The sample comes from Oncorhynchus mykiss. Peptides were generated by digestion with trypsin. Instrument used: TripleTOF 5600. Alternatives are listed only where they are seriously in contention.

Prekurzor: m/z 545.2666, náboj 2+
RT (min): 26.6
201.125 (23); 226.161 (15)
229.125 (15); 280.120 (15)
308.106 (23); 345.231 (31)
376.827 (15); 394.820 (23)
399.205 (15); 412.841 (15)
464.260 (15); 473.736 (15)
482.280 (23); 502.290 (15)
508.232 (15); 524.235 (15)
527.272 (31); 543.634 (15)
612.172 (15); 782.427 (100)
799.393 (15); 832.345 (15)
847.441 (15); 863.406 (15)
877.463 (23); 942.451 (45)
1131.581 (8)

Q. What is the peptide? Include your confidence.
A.
1. FC(cam)SNVHGIR (secure, 98%)

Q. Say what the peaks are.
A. 345.231 [y3], 482.280 [y4], 782.427 [y7], 942.451 [y8], 308.106 [b2]

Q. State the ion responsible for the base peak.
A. Assignment for m/z 782.427: y7, i.e. the last 7 residues (SNVHGIR), charge 1+.

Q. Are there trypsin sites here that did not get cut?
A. No missed sites.